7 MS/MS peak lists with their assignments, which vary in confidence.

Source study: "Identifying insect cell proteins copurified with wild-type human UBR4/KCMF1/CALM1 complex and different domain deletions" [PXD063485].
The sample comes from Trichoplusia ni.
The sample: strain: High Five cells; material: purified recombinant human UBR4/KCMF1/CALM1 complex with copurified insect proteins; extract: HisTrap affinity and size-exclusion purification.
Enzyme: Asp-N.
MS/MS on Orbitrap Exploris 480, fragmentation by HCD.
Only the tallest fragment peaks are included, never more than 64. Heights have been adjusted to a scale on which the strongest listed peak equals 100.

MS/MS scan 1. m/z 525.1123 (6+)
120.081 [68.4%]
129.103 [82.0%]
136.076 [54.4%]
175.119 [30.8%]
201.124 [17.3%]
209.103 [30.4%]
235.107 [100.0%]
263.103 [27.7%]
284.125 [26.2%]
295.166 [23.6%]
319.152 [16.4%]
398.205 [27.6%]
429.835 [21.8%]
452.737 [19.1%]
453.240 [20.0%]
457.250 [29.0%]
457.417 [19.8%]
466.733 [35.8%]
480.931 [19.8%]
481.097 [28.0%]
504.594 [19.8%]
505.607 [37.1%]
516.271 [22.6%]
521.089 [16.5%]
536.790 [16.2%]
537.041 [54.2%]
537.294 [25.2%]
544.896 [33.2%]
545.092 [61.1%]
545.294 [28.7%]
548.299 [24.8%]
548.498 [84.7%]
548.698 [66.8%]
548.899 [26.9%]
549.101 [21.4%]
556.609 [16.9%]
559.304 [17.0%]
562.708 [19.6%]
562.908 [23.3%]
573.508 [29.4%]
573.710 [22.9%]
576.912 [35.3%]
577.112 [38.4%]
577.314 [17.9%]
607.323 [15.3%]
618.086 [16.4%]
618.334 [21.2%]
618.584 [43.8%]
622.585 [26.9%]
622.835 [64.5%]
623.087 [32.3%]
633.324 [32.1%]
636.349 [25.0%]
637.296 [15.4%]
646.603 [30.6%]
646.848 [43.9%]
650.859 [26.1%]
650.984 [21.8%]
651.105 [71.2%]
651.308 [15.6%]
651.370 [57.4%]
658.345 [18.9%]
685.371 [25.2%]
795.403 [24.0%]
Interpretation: unknown

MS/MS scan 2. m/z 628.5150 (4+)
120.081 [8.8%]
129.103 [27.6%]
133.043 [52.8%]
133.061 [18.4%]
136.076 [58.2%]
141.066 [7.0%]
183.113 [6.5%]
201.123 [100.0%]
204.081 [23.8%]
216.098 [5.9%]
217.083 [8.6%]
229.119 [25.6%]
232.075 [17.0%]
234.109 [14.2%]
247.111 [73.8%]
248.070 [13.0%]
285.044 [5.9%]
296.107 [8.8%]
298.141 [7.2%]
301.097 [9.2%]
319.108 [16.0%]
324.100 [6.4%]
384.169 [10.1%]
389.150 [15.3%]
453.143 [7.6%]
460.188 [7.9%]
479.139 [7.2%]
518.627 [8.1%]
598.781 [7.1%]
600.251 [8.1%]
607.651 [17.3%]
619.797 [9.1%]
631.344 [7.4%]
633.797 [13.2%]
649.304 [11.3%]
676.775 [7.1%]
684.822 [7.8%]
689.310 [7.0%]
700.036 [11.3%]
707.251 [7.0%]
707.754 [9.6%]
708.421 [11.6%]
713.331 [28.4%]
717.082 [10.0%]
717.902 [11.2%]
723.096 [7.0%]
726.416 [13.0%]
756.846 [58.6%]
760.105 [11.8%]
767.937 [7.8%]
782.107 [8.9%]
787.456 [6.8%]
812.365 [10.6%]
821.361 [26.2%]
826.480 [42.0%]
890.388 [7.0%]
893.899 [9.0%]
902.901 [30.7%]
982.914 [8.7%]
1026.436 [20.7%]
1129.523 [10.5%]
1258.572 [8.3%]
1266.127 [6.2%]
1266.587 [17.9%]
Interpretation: none found

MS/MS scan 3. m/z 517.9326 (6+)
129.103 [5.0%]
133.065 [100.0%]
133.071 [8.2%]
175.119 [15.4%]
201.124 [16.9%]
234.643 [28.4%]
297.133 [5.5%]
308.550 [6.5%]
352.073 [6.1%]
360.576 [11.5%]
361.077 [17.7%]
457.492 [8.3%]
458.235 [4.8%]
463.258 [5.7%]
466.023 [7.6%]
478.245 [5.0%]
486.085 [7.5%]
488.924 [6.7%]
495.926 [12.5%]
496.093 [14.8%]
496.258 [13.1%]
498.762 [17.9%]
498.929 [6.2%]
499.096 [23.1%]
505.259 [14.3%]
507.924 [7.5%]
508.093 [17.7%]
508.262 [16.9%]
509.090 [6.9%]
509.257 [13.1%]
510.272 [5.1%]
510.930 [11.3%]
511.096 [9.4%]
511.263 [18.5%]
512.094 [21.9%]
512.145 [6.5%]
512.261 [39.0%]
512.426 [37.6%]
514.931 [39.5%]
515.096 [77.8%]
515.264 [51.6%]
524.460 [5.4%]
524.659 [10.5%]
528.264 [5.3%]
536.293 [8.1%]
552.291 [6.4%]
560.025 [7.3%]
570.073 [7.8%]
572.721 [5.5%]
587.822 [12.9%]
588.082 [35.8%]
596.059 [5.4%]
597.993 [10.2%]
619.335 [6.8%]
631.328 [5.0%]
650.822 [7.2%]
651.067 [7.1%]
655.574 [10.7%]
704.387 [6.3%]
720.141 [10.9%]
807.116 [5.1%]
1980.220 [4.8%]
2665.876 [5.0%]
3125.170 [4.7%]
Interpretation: no reliable match

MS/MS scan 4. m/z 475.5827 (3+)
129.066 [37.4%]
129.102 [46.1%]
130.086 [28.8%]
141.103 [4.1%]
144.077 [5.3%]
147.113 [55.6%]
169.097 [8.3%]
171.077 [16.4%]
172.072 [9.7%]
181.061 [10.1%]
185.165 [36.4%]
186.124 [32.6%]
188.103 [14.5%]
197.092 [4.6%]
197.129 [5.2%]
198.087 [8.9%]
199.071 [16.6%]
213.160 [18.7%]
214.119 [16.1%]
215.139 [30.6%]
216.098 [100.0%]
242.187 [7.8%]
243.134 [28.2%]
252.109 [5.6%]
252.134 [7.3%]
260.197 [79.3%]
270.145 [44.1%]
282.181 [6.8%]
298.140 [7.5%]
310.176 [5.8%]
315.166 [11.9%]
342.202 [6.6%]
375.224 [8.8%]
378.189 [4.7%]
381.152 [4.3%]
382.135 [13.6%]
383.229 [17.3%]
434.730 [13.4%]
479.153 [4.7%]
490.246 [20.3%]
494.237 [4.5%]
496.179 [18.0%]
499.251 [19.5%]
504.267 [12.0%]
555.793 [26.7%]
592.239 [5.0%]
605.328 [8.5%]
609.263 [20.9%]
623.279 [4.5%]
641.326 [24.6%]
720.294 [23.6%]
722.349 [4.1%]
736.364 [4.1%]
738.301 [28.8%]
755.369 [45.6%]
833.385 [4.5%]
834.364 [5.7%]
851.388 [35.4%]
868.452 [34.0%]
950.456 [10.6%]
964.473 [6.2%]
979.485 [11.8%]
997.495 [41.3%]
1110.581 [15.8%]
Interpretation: no confident match

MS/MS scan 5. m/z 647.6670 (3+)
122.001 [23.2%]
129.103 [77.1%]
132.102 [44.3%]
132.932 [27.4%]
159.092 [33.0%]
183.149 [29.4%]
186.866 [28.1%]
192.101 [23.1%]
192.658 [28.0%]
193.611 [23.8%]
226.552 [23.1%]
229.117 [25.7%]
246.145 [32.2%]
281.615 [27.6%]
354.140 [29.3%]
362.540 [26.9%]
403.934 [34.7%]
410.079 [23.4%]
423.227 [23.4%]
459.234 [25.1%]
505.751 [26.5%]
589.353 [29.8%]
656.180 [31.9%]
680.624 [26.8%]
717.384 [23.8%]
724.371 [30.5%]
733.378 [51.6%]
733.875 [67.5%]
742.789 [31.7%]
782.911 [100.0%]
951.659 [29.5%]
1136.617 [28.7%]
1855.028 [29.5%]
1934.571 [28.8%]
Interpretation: DTHLKHKYLEEAVMNL
Conf.: high
Bonds covered: 6 of 15; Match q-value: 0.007; Protein: Enhancer of mRNA-decapping protein 4 isoform X1 (LOC113501101, A0A7E5WB31); Protein's organism: Trichoplusia ni
Peak identities: 132.10 (y1) | 229.12 (y2-NH3) | 246.15 (y2) | 354.14 (b3) | 459.23 (y4-NH3) | 724.37 (b12-H2O^2) | 733.38 (b12^2) | 733.88 (b12^2 isotope) | 782.91 (b13^2) | 1136.62 (b9)

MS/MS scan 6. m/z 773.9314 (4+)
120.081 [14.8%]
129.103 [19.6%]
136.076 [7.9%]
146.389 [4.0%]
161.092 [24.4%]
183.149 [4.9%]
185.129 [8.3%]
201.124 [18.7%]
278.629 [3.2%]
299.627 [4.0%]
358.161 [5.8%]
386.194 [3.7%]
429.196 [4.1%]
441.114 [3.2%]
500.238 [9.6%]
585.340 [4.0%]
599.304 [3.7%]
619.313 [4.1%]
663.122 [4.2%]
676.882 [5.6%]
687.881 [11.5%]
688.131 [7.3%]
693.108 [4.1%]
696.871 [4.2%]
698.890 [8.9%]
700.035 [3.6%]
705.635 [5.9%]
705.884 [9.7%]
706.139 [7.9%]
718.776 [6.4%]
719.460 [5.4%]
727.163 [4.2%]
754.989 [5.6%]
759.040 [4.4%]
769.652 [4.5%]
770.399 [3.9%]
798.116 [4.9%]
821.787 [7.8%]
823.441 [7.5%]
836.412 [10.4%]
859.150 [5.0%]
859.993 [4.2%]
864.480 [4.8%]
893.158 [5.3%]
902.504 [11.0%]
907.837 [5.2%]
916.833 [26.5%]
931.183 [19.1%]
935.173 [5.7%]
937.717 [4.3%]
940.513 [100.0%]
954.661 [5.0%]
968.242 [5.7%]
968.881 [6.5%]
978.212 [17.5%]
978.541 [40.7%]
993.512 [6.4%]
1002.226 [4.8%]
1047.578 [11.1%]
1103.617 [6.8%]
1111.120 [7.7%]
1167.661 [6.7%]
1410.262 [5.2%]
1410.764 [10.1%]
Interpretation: DLEAAVKC[+57.0215]ASSPRTNALSTKPRLPLAALAA
Conf.: high
Bonds covered: 9 of 29; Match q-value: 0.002; Protein: Fibrosin-1-like protein isoform X1 (LOC113498910, A0A7E5W377); Protein's organism: Trichoplusia ni
Peak identities: 161.09 (y2) | 201.12 (a2) | 358.16 (b3) | 429.20 (b4) | 500.24 (b5) | 599.30 (b6) | 836.41 (b16^2) | 893.16 (b25^3) | 916.83 (b26^3) | 940.51 (b27^3) | 978.21 (b28^3) | 978.54 (b28^3 isotope) | 1410.26 (b27^2) | 1410.76 (b27^2 isotope)

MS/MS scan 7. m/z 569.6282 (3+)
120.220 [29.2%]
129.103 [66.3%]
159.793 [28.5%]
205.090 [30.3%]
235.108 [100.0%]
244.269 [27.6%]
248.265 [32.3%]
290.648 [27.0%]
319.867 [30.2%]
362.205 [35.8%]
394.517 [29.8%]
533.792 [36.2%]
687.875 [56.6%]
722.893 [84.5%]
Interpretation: DFAGHLTLEHRTGPR
Conf.: low
Peak identities: 235.11 (a2) | 362.21 (y6^2) | 533.79 (y9^2) | 722.89 (y13^2)